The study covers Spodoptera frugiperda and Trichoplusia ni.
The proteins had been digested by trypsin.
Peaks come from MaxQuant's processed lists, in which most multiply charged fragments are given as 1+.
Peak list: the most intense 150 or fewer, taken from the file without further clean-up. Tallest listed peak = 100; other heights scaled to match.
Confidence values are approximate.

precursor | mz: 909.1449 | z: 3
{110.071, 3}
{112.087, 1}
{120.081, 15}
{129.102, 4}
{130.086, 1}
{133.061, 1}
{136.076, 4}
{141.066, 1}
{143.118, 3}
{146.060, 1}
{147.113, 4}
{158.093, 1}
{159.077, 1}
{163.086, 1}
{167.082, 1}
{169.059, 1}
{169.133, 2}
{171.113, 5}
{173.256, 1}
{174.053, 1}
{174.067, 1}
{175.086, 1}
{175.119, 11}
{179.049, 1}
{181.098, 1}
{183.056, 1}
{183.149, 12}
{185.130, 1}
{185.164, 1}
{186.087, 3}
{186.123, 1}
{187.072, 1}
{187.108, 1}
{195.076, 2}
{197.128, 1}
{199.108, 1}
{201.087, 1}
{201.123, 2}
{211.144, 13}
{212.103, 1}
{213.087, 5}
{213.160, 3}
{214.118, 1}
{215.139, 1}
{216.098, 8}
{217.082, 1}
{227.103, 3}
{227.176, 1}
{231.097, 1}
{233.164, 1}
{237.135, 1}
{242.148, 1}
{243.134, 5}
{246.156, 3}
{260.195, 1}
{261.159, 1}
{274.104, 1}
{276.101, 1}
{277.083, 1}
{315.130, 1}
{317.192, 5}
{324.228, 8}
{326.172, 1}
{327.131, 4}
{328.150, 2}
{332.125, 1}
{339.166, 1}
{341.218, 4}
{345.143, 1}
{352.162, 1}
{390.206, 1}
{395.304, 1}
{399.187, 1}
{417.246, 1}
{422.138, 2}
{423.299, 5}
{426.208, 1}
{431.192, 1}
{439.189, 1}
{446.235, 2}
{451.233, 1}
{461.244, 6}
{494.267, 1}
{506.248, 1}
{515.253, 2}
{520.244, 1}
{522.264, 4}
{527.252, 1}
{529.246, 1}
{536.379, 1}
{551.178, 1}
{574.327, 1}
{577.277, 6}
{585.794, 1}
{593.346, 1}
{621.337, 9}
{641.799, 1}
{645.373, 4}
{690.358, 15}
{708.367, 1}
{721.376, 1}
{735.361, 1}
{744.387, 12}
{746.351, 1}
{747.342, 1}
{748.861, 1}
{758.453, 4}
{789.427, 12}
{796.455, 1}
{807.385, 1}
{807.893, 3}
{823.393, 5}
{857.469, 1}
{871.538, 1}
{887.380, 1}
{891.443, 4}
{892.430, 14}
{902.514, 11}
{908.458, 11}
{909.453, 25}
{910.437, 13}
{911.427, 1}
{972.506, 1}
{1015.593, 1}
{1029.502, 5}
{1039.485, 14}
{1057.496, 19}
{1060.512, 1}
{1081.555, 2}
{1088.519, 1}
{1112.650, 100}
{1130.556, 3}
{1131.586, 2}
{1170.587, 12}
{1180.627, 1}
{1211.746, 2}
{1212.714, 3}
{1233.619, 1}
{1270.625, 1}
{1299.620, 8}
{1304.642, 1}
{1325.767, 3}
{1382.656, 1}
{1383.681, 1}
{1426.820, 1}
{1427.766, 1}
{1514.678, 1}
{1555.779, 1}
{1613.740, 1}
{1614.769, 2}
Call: AVVDHVSDSFLETNVPLLVLMEAAR (almost certain)
Modified residues: none; Elemental formula: C121H197N31O38S; Calculated monoisotopic mass: 2724.4157 Da; Error: -1.0 ppm; Matched intensity: 65%; Bonds covered: 19 of 24; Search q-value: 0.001; Neutral mass: 2724.413 Da; Residues whose order the peaks leave open: A1-V2, V3-H5, S9-F10, N14-V15
What each peak is: immonium H (110.071), immonium R-NH3 (112.087), immonium F (120.081), a2 (143.118), y1-NH3 (158.093), internal-VP-CO (169.133), b2 (171.113), y1 (175.119), internal-PL-CO (183.149), internal-LV-CO (185.164), internal-NV-CO (186.123), internal-VS (187.108), internal-VP (197.128), internal-EA (201.087), internal-PL (211.144), internal-ET-H2O (213.087), internal-LV (213.160), internal-NV (214.118), internal-LE-CO (215.139), internal-TN (216.098), internal-LL (227.176), internal-ET (231.097), internal-FL-CO (233.164), internal-HV (237.135), internal-LE (243.134), y2 (246.156), internal-FL (261.159), y3 (317.192), internal-PLL (324.228), internal-ETN-H2O (327.131), internal-MEA (332.125), internal-ETN (345.143), internal-VDH (352.162), internal-FLE (390.206), internal-VPLL (423.299), y4 (446.235), internal-VVDH (451.233), b10-H2O 2+ (520.244), b5 (522.264), b10 2+ (529.246), internal-PLLVL (536.379), y5 (577.277), b11 2+ (585.794), b6 (621.337), y6 (690.358), b7 (708.367), b14-H2O 2+ (748.861), y7 (789.427), b15 2+ (807.385), b8 (823.393), y8 (902.514), y9 (1015.593), a10 (1029.502), b10-H2O (1039.485), b10 (1057.496), y10 (1112.650), b21-H2O 2+ (1131.586), b11 (1170.587), b12 (1299.620), y12 (1325.767), b13-H2O (1382.656), y13 (1426.820)